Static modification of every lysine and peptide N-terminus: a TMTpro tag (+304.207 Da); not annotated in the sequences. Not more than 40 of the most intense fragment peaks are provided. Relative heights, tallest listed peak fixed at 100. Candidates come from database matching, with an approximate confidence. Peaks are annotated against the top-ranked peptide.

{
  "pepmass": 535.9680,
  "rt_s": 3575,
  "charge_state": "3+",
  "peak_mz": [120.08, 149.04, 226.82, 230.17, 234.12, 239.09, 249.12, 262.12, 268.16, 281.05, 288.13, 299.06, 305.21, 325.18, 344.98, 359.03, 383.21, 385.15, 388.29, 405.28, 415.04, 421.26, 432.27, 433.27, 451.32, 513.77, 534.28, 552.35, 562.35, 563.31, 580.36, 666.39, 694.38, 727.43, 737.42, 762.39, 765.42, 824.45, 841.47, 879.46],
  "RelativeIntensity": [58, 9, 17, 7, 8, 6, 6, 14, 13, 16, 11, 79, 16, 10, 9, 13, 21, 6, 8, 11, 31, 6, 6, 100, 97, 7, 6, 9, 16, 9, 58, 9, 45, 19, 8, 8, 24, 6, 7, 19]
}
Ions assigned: 451.32: y1 +K, 580.36: y2 +E, 727.43: y3 +F, 841.47: y4 +N, 433.27: b1 +Q, 694.38: b3 +FN, 765.42: b4 +A, 879.46: b5 +N, 562.35: y2-H2O, 824.45: y4-NH3, 563.31: b2-NH3, 405.28: a1, 552.35: a2, 666.39: a3, 737.42: a4, 234.12: internal FN-CO, 262.12: internal FN, 120.08: immonium F, 305.21: intact tag
Top hit: QFNANFEK, almost certain
Modified residues: only the fixed ones | Share of listed intensity explained: 64% | Backbone bonds with an ion: 6 of 7 | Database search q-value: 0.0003 | Neutral mass: 1604.882 Da | Order taken from the database: F2-N3

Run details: Digestion protease: trypsin. The mass spectrometer was Orbitrap Fusion Lumos.